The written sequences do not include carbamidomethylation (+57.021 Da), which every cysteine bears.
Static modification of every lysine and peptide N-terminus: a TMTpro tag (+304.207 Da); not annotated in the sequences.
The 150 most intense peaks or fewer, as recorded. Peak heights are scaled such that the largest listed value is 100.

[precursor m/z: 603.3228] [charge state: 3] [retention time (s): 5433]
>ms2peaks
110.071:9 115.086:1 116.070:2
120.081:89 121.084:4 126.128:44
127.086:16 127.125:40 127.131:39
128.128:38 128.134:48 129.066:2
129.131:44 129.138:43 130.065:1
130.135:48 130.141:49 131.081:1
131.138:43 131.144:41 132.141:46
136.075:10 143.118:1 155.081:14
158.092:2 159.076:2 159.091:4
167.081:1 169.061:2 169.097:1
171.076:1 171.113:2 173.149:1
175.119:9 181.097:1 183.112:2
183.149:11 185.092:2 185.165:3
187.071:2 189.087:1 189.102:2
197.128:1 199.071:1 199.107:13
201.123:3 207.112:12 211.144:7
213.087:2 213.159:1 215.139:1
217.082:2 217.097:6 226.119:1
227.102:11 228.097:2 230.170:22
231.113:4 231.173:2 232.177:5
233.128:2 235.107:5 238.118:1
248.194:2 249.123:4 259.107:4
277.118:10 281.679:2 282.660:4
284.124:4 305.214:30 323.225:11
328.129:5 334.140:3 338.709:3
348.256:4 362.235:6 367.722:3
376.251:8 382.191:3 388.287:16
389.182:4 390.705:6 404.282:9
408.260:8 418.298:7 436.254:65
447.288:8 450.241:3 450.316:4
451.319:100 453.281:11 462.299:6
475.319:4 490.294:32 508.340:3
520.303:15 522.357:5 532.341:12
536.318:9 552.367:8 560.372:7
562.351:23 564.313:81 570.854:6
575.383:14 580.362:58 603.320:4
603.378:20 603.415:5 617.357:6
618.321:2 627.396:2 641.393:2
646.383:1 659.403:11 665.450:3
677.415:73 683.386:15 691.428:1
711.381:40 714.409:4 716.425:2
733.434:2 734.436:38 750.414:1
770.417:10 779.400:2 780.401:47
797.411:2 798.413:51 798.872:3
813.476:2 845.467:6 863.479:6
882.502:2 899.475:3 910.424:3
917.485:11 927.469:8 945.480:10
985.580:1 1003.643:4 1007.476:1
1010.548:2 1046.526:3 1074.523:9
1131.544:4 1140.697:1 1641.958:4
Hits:
  MQFSFEGPEK [99%]
Share of listed intensity explained: 77%
Protein: IQ motif and SEC7 domain-containing protein 1 (Iqsec1, Q8R0S2)
Residues: 176-185
Species: Mus musculus
Precursor neutral mass: 1806.947 Da
Order not shown by the fragments: none
Annotated peaks: {"120.081": "Imm-F", "121.084": "Imm-F+i", "126.128": "tag reporter", "127.086": "internal GP-28", "127.125": "tag reporter", "127.131": "tag reporter", "128.128": "tag reporter", "128.134": "tag reporter", "129.131": "tag reporter", "129.138": "tag reporter", "130.135": "tag reporter", "130.141": "tag reporter", "131.138": "tag reporter", "131.144": "tag reporter", "132.141": "tag reporter", "155.081": "internal GP", "159.076": "internal EG-28", "169.061": "internal EG-18", "187.071": "internal EG", "199.107": "internal PE-28", "207.112": "internal FS-28", "217.097": "internal FS-18", "227.102": "internal PE", "235.107": "internal FS", "249.123": "internal FE-28", "259.107": "internal FE-18", "277.118": "internal FE", "281.679": "y2-18^2", "284.124": "internal EGP", "305.214": "whole tag", "334.140": "internal FEG", "367.722": "y4^2", "408.260": "a1", "436.254": "b1", "451.319": "y1", "536.318": "a2", "562.351": "y2-18", "564.313": "b2", "580.362": "y2", "603.320": "p^3", "659.403": "y3-18", "677.415": "y3", "683.386": "a3", "711.381": "b3", "716.425": "y4-18", "734.436": "y4", "770.417": "a4", "780.401": "b4-18", "798.413": "b4", "845.467": "y5-18", "863.479": "y5", "917.485": "a5", "927.469": "b5-18", "945.480": "b5", "1010.548": "y6", "1046.526": "a6", "1074.523": "b6", "1131.544": "b7"}

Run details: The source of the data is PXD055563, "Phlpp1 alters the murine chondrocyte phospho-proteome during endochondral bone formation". Species of origin: Mus musculus. Sample details: material: chondrocytes; extract: total protein (unenriched); fraction: 09. Protein digestion was performed with trypsin. MS instrument: Orbitrap Fusion Lumos.